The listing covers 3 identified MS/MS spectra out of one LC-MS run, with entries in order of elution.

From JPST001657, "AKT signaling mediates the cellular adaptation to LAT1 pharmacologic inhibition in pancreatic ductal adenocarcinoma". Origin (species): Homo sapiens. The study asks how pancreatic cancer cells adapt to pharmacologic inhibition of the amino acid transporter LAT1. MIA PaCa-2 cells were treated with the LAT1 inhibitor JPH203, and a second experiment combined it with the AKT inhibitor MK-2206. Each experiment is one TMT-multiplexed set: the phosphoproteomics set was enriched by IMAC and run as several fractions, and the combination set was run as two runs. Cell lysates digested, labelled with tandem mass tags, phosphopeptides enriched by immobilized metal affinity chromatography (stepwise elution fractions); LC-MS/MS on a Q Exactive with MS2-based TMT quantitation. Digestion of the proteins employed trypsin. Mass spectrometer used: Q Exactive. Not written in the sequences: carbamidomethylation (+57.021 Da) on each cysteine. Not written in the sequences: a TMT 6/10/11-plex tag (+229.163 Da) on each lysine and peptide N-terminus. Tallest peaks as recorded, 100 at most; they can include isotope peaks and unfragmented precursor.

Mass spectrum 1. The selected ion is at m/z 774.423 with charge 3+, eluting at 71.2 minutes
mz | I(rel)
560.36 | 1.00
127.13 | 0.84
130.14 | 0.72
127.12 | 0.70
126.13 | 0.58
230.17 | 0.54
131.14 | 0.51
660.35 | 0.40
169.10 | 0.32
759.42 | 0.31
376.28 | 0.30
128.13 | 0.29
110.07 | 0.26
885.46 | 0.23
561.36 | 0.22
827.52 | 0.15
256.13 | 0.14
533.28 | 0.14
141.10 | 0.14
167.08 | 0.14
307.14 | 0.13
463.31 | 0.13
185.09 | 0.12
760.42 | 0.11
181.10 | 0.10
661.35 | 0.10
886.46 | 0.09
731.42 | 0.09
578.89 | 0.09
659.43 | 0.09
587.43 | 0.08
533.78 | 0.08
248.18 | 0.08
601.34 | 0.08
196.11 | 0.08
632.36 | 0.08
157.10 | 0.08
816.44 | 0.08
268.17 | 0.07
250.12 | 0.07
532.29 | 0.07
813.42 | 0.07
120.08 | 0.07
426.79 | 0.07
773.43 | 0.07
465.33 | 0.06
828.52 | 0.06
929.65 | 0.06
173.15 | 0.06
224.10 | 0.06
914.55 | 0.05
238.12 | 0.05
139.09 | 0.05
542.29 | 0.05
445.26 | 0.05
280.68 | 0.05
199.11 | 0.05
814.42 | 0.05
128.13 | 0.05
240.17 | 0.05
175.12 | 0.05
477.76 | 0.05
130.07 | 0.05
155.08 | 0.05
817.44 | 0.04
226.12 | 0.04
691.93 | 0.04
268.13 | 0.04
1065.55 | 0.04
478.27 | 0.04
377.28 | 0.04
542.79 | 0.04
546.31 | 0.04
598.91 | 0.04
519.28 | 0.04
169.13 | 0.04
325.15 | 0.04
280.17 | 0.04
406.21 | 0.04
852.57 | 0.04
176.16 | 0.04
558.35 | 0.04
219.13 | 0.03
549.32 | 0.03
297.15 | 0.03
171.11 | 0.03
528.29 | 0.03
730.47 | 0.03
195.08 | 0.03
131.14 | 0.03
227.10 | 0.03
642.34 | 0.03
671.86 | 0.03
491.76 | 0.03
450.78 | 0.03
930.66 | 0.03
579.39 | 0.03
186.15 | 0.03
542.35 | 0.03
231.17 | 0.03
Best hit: GGTSQVGS(ph)PTLLSPAVPSK
Probability correct: 0.85
Other candidates: GGTSQVGSPT(ph)LLSPAVPSK - 0.10
Too few site-determining ions to place the modification firmly.
Modified residues: phosphorylation on S8
Bonds covered: 12 of 18
Protein: Structure-specific endonuclease subunit SLX4 (SLX4, Q8IY92)
Fragment assignments, taking the likeliest candidate:
reporter 126.13
reporter 127.12
reporter 127.13
reporter 128.13
reporter 128.13
reporter 130.14
reporter 131.14
reporter 131.14
tag ion 230.17
tag ion isotope 231.17
internal SPA-H2O 238.12
internal SPA 256.13
internal PAV 268.17
y3++ 280.68
y1 376.28
y1 isotope 377.28
b3 445.26
y2 463.31
b4 532.29
y3-H2O 542.35
y3 560.36
y3 isotope 561.36
a5 632.36
b5-H2O 642.34
y4 659.43
b5 660.35
b5 isotope 661.35
y5 730.47
a6 731.42
b6 759.42
b6 isotope 760.42
b7 816.44
b7 isotope 817.44
y6 827.52
y6 isotope 828.52
b8-H3PO4 885.46
b8-H3PO4 isotope 886.46
y7 914.55

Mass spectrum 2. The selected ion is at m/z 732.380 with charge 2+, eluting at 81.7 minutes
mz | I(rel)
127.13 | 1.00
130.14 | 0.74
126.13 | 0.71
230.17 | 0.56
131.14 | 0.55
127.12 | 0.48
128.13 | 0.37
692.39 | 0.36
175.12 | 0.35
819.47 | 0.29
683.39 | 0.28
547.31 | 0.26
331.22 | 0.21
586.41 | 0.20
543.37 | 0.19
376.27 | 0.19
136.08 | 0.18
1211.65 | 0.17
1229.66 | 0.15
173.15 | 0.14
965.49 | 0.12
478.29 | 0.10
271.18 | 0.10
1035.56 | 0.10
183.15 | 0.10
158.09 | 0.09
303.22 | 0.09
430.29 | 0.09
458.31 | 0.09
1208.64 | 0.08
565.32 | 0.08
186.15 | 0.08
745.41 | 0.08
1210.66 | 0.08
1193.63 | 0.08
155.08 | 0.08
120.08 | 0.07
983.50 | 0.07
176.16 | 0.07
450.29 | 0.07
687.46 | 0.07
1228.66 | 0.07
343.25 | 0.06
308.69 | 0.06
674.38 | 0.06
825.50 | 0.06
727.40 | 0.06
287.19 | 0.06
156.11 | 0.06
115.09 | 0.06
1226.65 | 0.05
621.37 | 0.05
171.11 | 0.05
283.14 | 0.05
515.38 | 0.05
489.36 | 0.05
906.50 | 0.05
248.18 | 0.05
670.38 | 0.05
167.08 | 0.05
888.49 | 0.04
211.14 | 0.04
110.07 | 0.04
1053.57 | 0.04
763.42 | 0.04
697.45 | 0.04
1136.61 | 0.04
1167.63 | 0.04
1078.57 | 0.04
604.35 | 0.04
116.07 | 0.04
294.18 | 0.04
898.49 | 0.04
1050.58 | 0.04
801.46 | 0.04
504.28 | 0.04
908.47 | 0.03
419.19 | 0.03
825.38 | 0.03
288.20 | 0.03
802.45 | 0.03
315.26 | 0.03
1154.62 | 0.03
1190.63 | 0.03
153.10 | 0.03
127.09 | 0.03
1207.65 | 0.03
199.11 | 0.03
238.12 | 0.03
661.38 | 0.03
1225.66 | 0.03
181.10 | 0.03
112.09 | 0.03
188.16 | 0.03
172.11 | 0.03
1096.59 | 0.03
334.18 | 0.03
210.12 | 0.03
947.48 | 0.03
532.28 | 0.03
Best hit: TFS(ph)PTYGLLR
Probability correct: 0.98
Modified residues: phosphorylation on S3
Bonds covered: 7 of 9
Protein: Synemin (SYNM, O15061)
Fragment assignments:
imm(R-NH3) 112.09
imm(F) 120.08
reporter 126.13
reporter 127.12
reporter 127.13
reporter 128.13
reporter 130.14
reporter 131.14
imm(Y) 136.08
y1-NH3 158.09
y1 175.12
tag ion 230.17
y2-NH3 271.18
y2 288.20
a1 303.22
b1 331.22
internal YGL 334.18
internal PTYG 419.19
a2 450.29
y4 458.31
b2 478.29
internal PTYGL 532.28
b3-H3PO4 547.31
y5-NH3 604.35
y5 621.37
parent-H3PO4++ 683.39
b5-H3PO4 745.41
y7-H2O 801.46
y7-NH3 802.45
y7 819.47
b5-H2O 825.38
y8-H3PO4 888.49
b6-H3PO4 908.47
b7-H3PO4 965.49
y9-H3PO4 1035.56
b8-H3PO4 1078.57

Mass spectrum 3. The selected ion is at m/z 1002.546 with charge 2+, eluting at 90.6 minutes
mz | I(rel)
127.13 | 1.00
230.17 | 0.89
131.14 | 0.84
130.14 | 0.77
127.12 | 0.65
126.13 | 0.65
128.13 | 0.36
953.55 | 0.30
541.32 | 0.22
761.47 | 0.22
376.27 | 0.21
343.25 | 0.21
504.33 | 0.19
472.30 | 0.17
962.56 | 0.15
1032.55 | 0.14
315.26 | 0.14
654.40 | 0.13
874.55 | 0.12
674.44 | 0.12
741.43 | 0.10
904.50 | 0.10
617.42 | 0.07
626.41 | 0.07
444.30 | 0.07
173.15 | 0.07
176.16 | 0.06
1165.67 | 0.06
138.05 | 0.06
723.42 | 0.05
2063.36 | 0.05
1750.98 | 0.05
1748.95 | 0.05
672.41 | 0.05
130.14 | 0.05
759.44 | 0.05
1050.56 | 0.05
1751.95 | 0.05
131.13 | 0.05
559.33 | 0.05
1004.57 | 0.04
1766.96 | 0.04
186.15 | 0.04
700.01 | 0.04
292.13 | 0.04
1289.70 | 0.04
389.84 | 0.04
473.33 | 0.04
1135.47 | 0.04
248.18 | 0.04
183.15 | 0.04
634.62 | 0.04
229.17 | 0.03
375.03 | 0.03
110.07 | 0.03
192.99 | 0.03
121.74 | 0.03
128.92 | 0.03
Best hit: LESLS(ph)YQLSGLQK
Probability correct: 0.98
Modified residues: phosphorylation on S5
Bonds covered: 11 of 12
Protein: Lamin-B2 (LMNB2, Q03252)
Fragment assignments:
reporter 126.13
reporter 127.12
reporter 127.13
reporter 128.13
reporter 130.14
reporter 130.14
reporter 131.13
reporter 131.14
tag ion 230.17
internal YQ 292.13
a1 315.26
b1 343.25
y1 376.27
a2 444.30
b2 472.30
y2 504.33
b3-H2O 541.32
b3 559.33
y3 617.42
b4-H2O 654.40
b4 672.41
y4 674.44
b5-H3PO4 741.43
y5 761.47
y6 874.55
b6-H3PO4 904.50
parent-H3PO4++ 953.55
b7-H3PO4 1032.55
y8 1165.67
b10-H3PO4 1289.70